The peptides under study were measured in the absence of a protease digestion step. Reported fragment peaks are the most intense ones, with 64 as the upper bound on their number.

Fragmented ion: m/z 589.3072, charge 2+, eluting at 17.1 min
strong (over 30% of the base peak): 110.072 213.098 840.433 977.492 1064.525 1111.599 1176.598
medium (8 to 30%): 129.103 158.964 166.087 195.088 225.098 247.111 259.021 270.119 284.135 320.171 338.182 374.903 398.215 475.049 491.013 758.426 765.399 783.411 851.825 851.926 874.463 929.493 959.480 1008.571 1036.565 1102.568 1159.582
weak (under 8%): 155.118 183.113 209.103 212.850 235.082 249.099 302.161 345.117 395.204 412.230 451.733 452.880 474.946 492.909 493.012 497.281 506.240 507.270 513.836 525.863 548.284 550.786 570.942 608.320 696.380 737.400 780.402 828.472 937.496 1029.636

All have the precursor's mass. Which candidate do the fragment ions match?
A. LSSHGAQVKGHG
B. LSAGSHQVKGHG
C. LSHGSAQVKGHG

LSHGSAQVKGHG, candidate C. Looking at matched b and y ions, we get 9 for A, 8 for B and 13 for C.

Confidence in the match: firm
Fragment assignments: 110.072 is imm(H); 183.113 is b2-H2O; 195.088 is y2-H2O; 213.098 is y2; 270.119 is y3; 320.171 is b3-H2O; 338.182 is b3; 395.204 is b4; 398.215 is y4; 497.281 is y5; 608.320 is y6-NH3; 696.380 is y7; 765.399 is y8-H2O; 780.402 is b8; 783.411 is y8; 840.433 is y9; 959.480 is y10-H2O; 977.492 is y10; 1064.525 is y11; 1102.568 is b11